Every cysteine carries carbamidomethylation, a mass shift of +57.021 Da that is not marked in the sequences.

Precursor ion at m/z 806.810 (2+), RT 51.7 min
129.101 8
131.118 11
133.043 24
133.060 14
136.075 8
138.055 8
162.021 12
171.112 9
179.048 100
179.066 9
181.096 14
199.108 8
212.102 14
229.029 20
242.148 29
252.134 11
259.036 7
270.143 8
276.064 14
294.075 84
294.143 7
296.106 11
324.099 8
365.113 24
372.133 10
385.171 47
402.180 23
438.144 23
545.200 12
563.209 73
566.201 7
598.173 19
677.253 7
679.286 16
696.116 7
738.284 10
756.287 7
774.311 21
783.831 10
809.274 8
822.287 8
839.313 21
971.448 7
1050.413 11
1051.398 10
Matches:
1) LQCYNCPNPTADC | 99%
Modifications: only the fixed ones; Molecular formula: C64H97N19O24S3; Matched intensity: 82%; Bond coverage: 9 of 12; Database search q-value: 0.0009; Source protein: CD59 glycoprotein (CD59, P13987); Residues: 26-38
Peaks accounted for:
y(1)	179.048
y(2)	294.075
y(5)	563.209
internal-PTAD	385.171
b(2)	242.148
y(3)	365.113
imm(C(cam))	133.043
b(3)	402.180
internal-CYN	438.144
y(7)	774.311
b(6)	839.313
internal-CYNC	598.173
b(5)	679.286
y(2)-H2O	276.064
internal-PT-H2O	181.096
internal-PN	212.102
y(5)-H2O	545.200
internal-PTA-H2O	252.134
internal-CY-CO	296.106
b(8)	1050.413
internal-NCP	372.133
internal-PT-CO	171.112
imm(Y)	136.075
internal-PT	199.108
internal-CY	324.099
internal-PTA	270.143
b(6)-NH3	822.287
internal-QCYN	566.201
y(6)	677.253
y(7)-H2O	756.287

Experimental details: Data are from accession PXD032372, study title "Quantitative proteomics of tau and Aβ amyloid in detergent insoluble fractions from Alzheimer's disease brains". organism=Homo sapiens. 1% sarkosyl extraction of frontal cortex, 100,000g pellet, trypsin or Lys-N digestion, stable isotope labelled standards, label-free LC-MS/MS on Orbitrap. The sample: material: frontal cortex; clinical group: Alzheimer's disease. Enzymatic digestion was performed using Lys-N. Mass spectrometer: Orbitrap Eclipse. Fragmentation method: HCD.